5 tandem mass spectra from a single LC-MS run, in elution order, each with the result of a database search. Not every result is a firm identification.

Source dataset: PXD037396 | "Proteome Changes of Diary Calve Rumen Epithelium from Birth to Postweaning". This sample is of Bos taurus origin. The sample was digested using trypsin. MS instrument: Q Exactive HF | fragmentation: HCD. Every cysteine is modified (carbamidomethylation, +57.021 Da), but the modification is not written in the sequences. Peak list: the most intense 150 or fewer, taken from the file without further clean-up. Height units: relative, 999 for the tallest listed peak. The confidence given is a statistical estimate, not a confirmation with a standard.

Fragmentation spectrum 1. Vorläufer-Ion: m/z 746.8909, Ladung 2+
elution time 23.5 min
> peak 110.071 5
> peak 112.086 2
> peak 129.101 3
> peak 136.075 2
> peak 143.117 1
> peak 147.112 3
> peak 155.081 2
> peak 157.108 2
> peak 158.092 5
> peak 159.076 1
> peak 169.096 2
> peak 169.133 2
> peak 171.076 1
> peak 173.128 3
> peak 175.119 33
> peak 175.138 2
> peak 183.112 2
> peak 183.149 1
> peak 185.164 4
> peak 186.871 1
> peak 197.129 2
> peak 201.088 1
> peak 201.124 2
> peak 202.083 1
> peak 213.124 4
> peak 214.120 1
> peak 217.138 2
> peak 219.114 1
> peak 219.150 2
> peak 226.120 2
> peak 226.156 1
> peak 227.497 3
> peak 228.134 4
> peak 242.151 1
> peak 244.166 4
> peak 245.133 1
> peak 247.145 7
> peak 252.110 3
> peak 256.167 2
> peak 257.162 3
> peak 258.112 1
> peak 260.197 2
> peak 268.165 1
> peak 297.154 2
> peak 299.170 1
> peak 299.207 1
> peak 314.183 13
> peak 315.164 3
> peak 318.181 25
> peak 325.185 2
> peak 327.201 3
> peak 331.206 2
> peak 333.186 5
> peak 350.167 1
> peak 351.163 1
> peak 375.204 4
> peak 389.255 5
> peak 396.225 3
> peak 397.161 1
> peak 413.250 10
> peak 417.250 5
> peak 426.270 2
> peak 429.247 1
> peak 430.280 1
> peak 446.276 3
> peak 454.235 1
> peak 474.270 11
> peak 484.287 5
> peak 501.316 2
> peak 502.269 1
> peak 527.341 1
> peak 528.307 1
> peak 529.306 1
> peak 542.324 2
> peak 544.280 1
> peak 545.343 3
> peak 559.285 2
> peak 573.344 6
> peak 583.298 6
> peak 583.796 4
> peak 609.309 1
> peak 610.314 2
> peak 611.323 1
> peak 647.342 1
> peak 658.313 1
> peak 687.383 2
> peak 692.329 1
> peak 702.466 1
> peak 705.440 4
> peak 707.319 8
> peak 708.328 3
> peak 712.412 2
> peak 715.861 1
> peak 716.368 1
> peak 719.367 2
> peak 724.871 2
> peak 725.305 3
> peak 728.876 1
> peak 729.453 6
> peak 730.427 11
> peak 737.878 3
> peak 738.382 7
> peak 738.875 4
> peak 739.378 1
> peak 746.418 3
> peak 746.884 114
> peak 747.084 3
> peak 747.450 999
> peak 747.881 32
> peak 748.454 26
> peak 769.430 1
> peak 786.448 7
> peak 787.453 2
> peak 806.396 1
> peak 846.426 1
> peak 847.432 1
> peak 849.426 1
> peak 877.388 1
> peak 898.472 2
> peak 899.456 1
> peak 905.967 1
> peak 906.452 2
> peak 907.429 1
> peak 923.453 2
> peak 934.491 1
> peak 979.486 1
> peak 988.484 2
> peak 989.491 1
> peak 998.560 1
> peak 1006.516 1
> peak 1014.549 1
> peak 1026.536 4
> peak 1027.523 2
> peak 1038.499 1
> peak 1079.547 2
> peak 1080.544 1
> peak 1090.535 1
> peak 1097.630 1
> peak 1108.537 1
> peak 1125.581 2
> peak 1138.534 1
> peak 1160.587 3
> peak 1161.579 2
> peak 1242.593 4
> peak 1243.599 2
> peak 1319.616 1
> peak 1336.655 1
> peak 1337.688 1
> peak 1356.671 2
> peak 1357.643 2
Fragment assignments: y1 +R = 175.119, y3 +GT = 333.186, y5 +PE = 559.285, y6 +K = 687.383, y7 +V = 786.448, y9 +LD = 1014.549, b3 +VID[+21.9819] = 350.167, b6 +ELD = 707.319, b7 +V = 806.396, b8 +K = 934.491, b10 +PE = 1160.587, b11²⁺ +G = 609.309, y1-H2O = 157.108, y1-NH3 = 158.092, y7-NH3 = 769.430, y10-H2O = 1125.581, a2 = 185.164, precursor-H2O²⁺ = 737.878, precursor-NH3²⁺ = 738.382, precursor²⁺ = 746.884, Imm-R-NH3 = 112.086, b6 13C = 708.328, y7 13C = 787.453
Best hit: VIDELDVKPEGTR, carrying a sodium ion in place of a proton (+21.982 Da) at an undetermined site
Match confidence: very likely, 90%
Protein: Collagen alpha-3(VI) chain (COL6A3, E1BB91) | Position in protein: 861-873

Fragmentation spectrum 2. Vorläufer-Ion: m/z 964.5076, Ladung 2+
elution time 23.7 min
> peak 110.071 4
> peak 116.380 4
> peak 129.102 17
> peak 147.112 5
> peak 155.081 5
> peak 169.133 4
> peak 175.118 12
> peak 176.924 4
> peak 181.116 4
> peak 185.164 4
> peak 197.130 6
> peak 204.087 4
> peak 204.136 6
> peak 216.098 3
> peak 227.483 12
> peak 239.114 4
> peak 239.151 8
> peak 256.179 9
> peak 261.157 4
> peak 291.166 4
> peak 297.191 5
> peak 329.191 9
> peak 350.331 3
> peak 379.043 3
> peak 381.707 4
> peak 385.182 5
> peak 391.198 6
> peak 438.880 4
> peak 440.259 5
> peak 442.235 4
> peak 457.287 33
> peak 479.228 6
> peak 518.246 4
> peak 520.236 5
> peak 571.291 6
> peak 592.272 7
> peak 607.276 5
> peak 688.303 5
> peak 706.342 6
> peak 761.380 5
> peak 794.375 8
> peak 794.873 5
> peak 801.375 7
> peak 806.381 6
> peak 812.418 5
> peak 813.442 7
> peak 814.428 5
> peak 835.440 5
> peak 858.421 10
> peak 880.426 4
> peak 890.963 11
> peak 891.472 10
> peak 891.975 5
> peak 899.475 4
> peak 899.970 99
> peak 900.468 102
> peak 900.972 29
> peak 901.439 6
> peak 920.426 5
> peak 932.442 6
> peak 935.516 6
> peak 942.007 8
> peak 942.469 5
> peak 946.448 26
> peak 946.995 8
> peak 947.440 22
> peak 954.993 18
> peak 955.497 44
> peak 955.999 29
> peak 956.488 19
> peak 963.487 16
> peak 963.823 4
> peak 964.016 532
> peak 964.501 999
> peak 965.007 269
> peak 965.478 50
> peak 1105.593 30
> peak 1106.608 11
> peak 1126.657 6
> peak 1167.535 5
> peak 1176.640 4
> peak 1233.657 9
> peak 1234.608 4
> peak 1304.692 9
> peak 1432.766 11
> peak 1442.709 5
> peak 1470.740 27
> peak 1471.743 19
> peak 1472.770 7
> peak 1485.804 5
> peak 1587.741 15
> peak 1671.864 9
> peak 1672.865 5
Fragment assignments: y1 +K = 147.112, y4 +PGR = 457.287, y8 = 813.442, y11 +VTI = 1126.657, y14 +ETE = 1485.804, y16 +GE = 1671.864, b2 +VR = 256.179, b4 +GE = 442.235, b5 +E = 571.291, b7 +TE = 801.375, b14 = 1470.740, b17²⁺ +PGR = 890.963, y1-H2O = 129.102, y4-NH3 = 440.259, b2-NH3 = 239.151, precursor-H2O²⁺ = 954.993, precursor-NH3²⁺ = 955.497, precursor²⁺ = 964.016, b17²⁺ 13C = 891.472, b17²⁺ 13C2 = 891.975, precursor-NH3²⁺ 13C = 955.999, b14 13C = 1471.743, y16 13C = 1672.865
Best hit: VRGEETEVTIGGLEPGRK isolated at M+1
Match confidence: likely, 65%

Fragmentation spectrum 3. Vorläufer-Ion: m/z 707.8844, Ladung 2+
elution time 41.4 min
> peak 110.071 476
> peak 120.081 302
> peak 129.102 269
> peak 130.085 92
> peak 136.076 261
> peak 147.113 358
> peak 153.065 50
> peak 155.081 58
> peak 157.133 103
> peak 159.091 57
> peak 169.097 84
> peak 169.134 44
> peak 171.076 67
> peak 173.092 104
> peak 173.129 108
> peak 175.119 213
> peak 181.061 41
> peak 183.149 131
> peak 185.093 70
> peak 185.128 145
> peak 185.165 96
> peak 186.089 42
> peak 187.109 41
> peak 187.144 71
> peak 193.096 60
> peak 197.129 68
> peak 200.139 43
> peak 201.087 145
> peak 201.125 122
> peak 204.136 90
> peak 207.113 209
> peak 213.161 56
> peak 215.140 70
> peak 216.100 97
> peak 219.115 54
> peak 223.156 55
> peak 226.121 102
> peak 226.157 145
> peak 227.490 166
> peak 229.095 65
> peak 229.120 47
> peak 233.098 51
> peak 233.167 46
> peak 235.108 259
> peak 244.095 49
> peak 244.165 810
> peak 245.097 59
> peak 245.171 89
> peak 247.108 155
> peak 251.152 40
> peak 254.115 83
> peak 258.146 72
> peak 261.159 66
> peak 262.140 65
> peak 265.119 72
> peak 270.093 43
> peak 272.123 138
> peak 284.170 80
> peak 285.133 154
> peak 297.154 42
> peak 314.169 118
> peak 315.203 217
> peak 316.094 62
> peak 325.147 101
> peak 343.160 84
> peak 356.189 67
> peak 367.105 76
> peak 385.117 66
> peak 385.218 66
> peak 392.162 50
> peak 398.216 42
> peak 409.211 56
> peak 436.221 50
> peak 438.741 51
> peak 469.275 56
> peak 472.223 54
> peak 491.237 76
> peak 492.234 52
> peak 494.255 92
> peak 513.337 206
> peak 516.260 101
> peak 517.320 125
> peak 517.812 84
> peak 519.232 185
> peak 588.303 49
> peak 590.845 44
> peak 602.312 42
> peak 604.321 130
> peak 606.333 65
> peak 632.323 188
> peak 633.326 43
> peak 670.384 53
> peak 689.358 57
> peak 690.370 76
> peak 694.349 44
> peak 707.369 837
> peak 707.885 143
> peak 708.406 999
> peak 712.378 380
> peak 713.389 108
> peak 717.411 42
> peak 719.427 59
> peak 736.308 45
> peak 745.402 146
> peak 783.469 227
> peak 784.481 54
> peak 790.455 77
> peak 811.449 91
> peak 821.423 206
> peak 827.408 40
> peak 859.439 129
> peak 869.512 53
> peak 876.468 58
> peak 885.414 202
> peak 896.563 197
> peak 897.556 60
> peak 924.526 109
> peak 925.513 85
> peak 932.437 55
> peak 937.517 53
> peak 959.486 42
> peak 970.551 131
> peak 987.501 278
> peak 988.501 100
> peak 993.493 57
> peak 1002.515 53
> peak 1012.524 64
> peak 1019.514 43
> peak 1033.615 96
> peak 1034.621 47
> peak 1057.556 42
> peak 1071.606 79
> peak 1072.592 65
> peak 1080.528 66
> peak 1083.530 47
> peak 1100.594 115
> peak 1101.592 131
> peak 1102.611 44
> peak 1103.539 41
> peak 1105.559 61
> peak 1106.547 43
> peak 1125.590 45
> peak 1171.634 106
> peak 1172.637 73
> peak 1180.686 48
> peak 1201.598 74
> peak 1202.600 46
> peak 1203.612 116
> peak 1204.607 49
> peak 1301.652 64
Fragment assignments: y1 +K = 147.113, y2 +H = 284.170, y3 +T = 385.218, y4 +M = 516.260, y6 +PV = 712.378, y7 +V = 811.449, y8 +L = 924.526, y9 +F = 1071.606, b2 +EA = 201.087, b3 +A = 272.123, b4 +A = 343.160, y1-H2O = 129.102, y1-NH3 = 130.085, b3-H2O = 254.115, b4-H2O = 325.147, b5-H2O = 472.223, a2 = 173.092, Imm-H = 110.071, Imm-F = 120.081
Best hit: EAAAFLVPVMTHK isolated at M+1
Match confidence: near certain, 99%
Protein: Collagen type XV alpha 1 chain (COL15A1, F1MUC5) | Position in protein: 144-156

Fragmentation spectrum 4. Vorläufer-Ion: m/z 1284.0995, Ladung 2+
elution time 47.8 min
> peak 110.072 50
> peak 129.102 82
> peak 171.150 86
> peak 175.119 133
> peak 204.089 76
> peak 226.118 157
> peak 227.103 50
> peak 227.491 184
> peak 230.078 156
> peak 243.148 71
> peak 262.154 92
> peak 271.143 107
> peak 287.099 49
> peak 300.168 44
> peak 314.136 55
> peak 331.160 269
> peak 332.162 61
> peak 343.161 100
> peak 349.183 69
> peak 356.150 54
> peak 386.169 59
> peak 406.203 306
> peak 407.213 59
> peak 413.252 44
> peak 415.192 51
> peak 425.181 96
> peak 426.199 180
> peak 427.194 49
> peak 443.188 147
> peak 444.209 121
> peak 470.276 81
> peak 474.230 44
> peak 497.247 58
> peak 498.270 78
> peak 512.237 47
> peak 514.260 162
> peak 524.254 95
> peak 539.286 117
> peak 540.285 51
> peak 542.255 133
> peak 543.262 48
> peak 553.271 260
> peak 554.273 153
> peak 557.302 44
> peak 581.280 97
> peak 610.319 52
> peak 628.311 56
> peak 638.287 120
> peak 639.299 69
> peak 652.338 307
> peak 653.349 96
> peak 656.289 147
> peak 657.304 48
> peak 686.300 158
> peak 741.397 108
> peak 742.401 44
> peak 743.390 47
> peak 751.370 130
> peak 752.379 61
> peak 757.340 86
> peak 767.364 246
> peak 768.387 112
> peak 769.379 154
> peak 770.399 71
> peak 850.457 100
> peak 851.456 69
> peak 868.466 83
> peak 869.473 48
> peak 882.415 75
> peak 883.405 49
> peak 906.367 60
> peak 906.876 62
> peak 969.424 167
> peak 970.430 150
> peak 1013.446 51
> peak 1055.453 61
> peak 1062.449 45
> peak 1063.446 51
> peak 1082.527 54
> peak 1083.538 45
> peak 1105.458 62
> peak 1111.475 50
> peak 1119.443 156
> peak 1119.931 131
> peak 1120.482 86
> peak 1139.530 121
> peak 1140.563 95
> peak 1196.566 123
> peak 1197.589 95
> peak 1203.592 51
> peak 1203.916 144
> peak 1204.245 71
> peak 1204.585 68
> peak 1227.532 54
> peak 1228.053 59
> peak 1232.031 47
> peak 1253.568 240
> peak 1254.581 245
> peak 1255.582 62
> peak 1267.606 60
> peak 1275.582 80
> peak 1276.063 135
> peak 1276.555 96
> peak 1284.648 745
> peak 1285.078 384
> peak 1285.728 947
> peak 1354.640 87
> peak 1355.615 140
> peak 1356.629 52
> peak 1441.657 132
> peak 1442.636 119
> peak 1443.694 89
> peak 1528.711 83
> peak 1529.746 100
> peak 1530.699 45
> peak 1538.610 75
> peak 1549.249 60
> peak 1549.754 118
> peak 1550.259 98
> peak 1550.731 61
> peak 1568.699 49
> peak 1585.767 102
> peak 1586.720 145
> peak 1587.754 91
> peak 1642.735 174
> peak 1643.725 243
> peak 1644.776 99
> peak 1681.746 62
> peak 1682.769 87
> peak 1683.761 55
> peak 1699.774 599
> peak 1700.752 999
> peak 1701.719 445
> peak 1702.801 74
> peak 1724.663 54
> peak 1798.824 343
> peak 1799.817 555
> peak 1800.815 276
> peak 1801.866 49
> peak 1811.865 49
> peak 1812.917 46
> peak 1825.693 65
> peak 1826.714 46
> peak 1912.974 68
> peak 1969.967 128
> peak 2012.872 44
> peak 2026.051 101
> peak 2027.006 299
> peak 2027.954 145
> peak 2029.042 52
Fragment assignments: y1 +R = 175.119, y2 +S = 262.154, y3 +S = 349.183, y4 +G = 406.203, y5 +F = 553.271, y6 +V = 652.338, y7 +D = 767.364, y9 +SD = 969.424, y10 +L = 1082.527, y11 +G = 1139.530, y12 +G = 1196.566, y13 +G = 1253.568, y14 +T = 1354.640, y15 +S = 1441.657, y16 +S = 1528.711, y18 +GG = 1642.735, y19 +G = 1699.774, y20 +V = 1798.824, b5 = 386.169, b6 +G = 443.188, b7 +V = 542.255, b9 +GG = 656.289, b10 +I = 769.379, b11 +V = 868.466, y17-NH3 = 1568.699, y19-H2O = 1681.746, b6-H2O = 425.181, b7-H2O = 524.254, b8-H2O = 581.280, b9-H2O = 638.287, b10-H2O = 751.370, b11-H2O = 850.457, a6 = 415.192, a7 = 514.260, precursor-NH3²⁺ = 1275.582, b7 13C = 543.262, y5 13C = 554.273, b10-H2O 13C = 752.379, b11-H2O 13C = 851.456, b11 13C = 869.473, y9 13C = 970.430, y10 13C = 1083.538, y13 13C = 1254.581, y13 13C2 = 1255.582, y18 13C = 1643.725, y20 13C = 1799.817, y20 13C2 = 1800.815
Best hit: N[+0.9840]GVGGGVGGIVGGGSSTGGGLSDDVFGSSR
Match confidence: near certain, 98%
Protein: Desmoplakin (DSP, E1BKT9) | Position in protein: 2575-2604

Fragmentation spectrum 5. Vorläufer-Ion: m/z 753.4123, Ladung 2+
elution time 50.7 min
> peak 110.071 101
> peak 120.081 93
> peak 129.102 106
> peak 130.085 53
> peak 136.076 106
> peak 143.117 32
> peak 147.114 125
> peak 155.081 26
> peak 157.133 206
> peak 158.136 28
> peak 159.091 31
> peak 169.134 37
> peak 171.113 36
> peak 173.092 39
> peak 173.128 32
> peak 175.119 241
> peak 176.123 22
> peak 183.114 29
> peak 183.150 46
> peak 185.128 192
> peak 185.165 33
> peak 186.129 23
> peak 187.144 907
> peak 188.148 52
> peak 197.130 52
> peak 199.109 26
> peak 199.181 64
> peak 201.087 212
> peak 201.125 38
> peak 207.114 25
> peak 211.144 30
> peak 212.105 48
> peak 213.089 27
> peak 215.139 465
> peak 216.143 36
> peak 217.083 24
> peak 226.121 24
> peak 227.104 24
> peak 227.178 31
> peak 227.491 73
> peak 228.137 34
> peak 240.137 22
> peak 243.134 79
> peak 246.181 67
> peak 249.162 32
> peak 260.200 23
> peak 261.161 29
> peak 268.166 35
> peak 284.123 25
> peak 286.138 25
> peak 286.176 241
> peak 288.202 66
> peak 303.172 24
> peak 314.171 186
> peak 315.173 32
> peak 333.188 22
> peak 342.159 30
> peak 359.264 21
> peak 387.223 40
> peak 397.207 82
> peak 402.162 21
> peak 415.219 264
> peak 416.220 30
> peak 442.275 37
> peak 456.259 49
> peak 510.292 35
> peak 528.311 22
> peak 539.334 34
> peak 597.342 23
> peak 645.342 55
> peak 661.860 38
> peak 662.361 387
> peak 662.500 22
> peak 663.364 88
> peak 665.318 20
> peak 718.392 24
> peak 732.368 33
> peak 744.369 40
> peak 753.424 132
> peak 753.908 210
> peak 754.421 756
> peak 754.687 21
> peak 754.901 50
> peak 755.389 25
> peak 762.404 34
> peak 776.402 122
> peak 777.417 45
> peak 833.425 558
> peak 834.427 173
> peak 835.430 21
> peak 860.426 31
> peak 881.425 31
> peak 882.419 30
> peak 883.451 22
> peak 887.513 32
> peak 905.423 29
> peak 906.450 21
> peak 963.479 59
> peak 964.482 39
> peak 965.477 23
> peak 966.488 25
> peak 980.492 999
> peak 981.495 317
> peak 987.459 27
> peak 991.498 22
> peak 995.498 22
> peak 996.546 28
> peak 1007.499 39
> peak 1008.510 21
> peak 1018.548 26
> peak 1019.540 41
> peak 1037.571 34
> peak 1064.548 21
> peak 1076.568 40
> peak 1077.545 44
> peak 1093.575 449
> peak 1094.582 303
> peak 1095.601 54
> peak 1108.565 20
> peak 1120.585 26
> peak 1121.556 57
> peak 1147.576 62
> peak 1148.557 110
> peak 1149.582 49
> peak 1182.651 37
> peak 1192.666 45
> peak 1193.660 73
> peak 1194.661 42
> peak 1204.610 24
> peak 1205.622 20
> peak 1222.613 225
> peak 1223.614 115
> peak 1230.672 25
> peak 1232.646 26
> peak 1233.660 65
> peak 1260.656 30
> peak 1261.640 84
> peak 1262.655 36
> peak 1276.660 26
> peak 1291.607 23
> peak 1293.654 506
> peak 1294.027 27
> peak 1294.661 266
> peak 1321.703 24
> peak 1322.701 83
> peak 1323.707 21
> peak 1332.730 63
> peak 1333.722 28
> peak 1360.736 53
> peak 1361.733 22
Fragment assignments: y1 +K = 147.114, y2 +V = 246.181, y3 +L = 359.264, y4 +E[+21.9819] = 510.292, y10 = 1093.575, y11 +V = 1192.666, y12 +E = 1321.703, b2 +AL = 185.128, b3 +E = 314.171, b8 = 755.389, b9 +Q = 883.451, b10 +L = 996.546, b11 +E[+21.9819] = 1147.576, b12 +L = 1260.656, y1-H2O = 129.102, y1-NH3 = 130.085, y9-H2O = 1018.548, y9-NH3 = 1019.540, y10-NH3 = 1076.568, a2 = 157.133, a3 = 286.176, a2 13C = 158.136, b3 13C = 315.173, y10 13C = 1094.582
Best hit: ALEVGGDLQLELVK and a sodium ion in place of a proton (+21.982 Da), position not fixed by the fragments
Match confidence: very likely, 90%